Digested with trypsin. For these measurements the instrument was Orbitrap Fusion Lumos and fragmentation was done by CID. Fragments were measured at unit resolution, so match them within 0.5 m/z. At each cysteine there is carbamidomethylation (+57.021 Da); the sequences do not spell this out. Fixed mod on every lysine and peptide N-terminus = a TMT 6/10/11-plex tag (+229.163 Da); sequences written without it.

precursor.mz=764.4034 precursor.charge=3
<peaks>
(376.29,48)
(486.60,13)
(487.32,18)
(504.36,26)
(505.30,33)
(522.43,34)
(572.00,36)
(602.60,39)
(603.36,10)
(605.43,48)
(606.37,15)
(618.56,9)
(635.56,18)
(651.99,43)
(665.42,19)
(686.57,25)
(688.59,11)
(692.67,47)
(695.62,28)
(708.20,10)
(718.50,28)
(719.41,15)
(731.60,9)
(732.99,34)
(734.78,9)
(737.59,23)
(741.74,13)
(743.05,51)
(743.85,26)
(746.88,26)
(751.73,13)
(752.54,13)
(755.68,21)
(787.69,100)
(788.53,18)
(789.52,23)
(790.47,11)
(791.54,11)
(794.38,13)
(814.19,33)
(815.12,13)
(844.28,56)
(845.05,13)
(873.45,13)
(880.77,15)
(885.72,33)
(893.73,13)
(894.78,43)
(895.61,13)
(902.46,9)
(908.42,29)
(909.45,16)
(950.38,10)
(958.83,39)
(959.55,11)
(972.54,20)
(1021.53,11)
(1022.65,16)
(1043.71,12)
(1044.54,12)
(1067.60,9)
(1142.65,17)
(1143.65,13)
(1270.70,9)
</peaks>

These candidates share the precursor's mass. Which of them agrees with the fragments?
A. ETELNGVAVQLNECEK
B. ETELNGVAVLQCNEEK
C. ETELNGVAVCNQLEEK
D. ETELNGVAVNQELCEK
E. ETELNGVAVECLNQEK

The answer is A, ETELNGVAVQLNECEK.

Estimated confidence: very strong
Fragment assignments: 376.29 -> y1, 505.30 -> y2, 522.43 -> b8++, 572.00 -> b9++, 665.42 -> y3, 692.67 -> b11++, 794.38 -> y4, 814.19 -> b13++, 873.45 -> b6, 908.42 -> y5, 909.45 -> y5 isotope, 958.83 -> b15++, 972.54 -> b7, 1021.53 -> y6, 1043.71 -> b8, 1142.65 -> b9, 1143.65 -> b9 isotope, 1270.70 -> b10